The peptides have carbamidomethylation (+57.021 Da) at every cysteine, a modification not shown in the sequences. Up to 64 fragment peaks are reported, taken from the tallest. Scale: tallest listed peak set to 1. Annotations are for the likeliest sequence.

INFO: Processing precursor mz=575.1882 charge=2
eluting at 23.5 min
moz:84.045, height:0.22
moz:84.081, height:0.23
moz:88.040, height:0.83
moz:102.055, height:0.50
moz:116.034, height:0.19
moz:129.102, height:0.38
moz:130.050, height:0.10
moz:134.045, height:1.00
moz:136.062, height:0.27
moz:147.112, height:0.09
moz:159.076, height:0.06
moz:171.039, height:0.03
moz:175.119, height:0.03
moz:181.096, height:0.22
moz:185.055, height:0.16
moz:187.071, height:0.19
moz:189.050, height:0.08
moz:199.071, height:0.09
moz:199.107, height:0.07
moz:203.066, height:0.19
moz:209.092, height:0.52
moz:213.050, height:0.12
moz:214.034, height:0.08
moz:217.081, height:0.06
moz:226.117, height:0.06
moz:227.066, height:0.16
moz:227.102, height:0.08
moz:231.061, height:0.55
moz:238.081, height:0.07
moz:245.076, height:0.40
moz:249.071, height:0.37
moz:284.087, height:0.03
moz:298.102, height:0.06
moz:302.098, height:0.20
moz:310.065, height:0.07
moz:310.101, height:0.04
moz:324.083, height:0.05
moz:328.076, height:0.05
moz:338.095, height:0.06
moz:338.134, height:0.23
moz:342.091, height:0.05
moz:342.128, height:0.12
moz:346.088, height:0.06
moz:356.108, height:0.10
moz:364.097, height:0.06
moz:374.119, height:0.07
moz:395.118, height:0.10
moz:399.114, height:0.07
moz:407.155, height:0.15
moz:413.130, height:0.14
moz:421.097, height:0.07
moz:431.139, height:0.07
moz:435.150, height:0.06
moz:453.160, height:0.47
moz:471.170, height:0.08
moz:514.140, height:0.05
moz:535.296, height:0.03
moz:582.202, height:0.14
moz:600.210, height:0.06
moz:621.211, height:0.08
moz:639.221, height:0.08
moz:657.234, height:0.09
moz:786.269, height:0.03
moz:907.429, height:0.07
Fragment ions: {"134.045": "y1 +D", "249.071": "y2 +D", "364.097": "y3 +D", "227.102": "b2 +EP", "471.170": "b4 +ED", "600.210": "b5 +E", "657.234": "b6 +G", "786.269": "b7 +E", "116.034": "y1-H2O", "231.061": "y2-H2O", "346.088": "y3-H2O", "209.092": "b2-H2O", "338.134": "b3-H2O", "453.160": "b4-H2O", "582.202": "b5-H2O", "639.221": "b6-H2O", "102.055": "a1", "199.107": "a2", "159.076": "int. EG-CO", "187.071": "int. EG", "217.081": "int. ED-CO", "227.066": "int. ED-H2O", "245.076": "int. ED", "284.087": "int. DEG-H2O", "302.098": "int. DEG", "342.128": "int. PED", "356.108": "int. EDE-H2O", "374.119": "int. EDE", "431.139": "int. EDEG", "84.045": "E-H2O immonium", "88.040": "D immonium"}
Candidate: EPEDEGEDDD 0.99
Chemical formula: C43H60N10O27
Intensity explained: 68%
Bonds covered: 7 of 9
Neutral mass: 1148.362 Da

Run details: Species in the dataset: Macaca mulatta and Rattus norvegicus. The digest was prepared with trypsin. Run on Q Exactive.